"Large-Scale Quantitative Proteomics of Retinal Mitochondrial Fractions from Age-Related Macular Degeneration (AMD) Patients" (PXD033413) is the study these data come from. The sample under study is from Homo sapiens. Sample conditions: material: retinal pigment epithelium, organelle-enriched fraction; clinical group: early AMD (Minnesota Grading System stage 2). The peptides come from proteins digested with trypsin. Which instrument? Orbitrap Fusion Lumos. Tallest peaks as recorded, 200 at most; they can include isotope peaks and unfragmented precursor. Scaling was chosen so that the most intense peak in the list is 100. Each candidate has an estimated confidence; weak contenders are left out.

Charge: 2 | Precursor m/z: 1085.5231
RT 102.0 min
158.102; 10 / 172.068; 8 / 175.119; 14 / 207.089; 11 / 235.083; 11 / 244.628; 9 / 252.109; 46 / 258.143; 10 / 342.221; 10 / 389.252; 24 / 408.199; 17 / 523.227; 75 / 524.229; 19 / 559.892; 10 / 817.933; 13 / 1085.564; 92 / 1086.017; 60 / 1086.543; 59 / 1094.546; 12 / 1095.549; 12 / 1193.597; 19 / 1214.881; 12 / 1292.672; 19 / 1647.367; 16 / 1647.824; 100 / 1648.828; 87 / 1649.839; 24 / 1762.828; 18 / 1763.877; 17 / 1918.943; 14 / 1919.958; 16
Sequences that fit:
#1 HNGVDPEEVVEQYGIDTIR [0.90]
Modifications: none
Chemical formula: C93H144N26O34
Share of listed intensity explained: 61%
Backbone bonds with an ion: 8 of 18
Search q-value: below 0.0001
From protein: Leucine--tRNA ligase, mitochondrial (LARS2, Q15031)
Protein positions: 645-663
Protein's organism: Homo sapiens
Matched peaks: y1 (175.119), b2-NH3 (235.083), b2 (252.109), y3 (389.252), b4 (408.199), b5 (523.227), b5 13C (524.229), y9 (1094.546), y9 13C (1095.549), y10 (1193.597), y11 (1292.672), y14 (1647.824), y14 13C (1648.828), y14 13C2 (1649.839), y15 (1762.828), y17 (1918.943), y17 13C (1919.958)